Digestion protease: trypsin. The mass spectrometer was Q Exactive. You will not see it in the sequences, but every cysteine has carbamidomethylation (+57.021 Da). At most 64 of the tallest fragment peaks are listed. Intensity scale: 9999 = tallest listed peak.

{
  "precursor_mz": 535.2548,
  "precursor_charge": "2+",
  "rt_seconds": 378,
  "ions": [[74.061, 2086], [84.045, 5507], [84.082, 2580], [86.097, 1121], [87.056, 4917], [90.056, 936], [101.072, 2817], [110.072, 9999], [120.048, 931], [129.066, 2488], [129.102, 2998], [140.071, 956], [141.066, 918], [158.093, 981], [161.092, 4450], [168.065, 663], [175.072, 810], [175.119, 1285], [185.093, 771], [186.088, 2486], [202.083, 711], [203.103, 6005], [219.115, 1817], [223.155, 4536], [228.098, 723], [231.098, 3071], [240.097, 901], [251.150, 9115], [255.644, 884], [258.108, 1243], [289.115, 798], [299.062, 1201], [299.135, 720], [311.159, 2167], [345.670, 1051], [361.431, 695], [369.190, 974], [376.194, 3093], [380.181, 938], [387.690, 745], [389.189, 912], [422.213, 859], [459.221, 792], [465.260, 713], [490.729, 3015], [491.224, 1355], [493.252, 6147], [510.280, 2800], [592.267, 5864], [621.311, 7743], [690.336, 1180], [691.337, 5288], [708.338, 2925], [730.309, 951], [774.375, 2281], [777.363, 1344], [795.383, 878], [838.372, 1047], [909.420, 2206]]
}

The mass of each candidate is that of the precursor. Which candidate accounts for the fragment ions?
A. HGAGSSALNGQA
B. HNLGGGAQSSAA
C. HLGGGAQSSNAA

C fits best.

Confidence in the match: almost certain
Identified fragments: 84.045 is immonium Q-NH3, 86.097 is immonium L/I, 87.056 is immonium N, 90.056 is y1+, 101.072 is immonium Q, 110.072 is immonium H, 129.066 is internal-GA, 158.093 is internal-NA-CO, 161.092 is y2+, 175.072 is internal-SS, 186.088 is internal-NA, 202.083 is internal-SN, 223.155 is a2+, 251.150 is b2+, 258.108 is y3-NH3+, 289.115 is internal-SSN, 311.159 is b7++, 345.670 is b8-H2O++, 389.189 is b9-H2O++, 422.213 is b5+, 465.260 is a6+, 490.729 is b11++, 493.252 is b6+, 621.311 is b7+, 690.336 is b8-H2O+, 708.338 is b8+, 777.363 is b9-H2O+, 795.383 is b9+, 909.420 is b10+